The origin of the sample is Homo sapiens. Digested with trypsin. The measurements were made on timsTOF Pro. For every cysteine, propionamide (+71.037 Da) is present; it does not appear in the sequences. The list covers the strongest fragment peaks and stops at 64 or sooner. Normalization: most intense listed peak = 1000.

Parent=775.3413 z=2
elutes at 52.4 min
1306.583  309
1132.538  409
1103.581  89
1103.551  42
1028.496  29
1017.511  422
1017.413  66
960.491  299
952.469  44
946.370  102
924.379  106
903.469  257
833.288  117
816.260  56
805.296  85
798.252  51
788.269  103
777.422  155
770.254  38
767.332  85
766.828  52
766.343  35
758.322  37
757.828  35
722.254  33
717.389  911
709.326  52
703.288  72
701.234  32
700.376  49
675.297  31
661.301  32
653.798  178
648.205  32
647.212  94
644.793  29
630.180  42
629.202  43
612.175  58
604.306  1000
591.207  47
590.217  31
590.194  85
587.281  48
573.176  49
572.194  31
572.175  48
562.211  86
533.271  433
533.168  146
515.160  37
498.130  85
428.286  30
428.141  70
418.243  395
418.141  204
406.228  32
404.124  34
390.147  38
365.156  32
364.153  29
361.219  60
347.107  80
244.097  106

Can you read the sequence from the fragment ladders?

The 2+ precursor at m/z 775.3413 corresponds to a neutral mass of 1548.668 Da.

y ions in order from the C-terminus, measured from water plus a proton (19.018):
y 361.219: +342.201 = residues left unassigned
y 418.243: +57.024 = G
y 533.271: +115.028 = D
y 604.306: +71.035 = A
y 717.389: +113.083 = L/I
y 903.469: +186.080 = W
y 960.491: +57.022 = G
y 1017.511: +57.020 = G
y 1132.538: +115.027 = D
y 1306.583: +174.045 = C(+71.04)
What is left from the last y ion to MH+: 243.09 = a gap, perhaps D + Q, or E + N, or G + W

Take a proton (1.007) as the start and read the b series from the N-terminus:
b2 244.097: +243.090 = a gap, perhaps D + Q, or E + N, or G + W
b3 418.141: +174.044 = C(+71.04)
b4 533.168: +115.027 = D
b5 590.194: +57.026 = G
b6 647.212: +57.018 = G
b7 833.288: +186.076 = W
b8 946.370: +113.082 = L/I
b9 1017.413: +71.043 = A

What the steps support is <gap 243.090>CDGGWLADG<gap 342.201>; they leave the rest open. Read L as L or I.

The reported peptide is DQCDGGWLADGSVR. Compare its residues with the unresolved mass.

The gap of 243.090 is DQ, calculated 243.086.
The gap of 342.201 is SVR, calculated 342.202.
Its calculated mass is 1548.663 Da, and the precursor gives 1548.668.

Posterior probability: 99%
What each peak is: 361.219 [y3] | 418.243 [y4] | 533.271 [y5] | 604.306 [y6] | 717.389 [y7] | 903.469 [y8] | 960.491 [y9] | 1017.511 [y10] | 1132.538 [y11] | 1306.583 [y12] | 653.798 [y12++] | 244.097 [b2] | 418.141 [b3] | 533.168 [b4] | 590.194 [b5] | 647.212 [b6] | 833.288 [b7] | 946.370 [b8] | 1017.413 [b9] | 587.281 [y6-NH3] | 644.793 [y12-H2O++] | 515.160 [b4-H2O] | 572.175 [b5-H2O] | 629.202 [b6-H2O] | 630.180 [b6-NH3] | 816.260 [b7-NH3] | 390.147 [a3] | 805.296 [a7] | 766.343 [p-H2O++] | 766.828 [p-NH3++] | 404.124 [CDGG internal] | 767.332 [p-NH3++ isotope]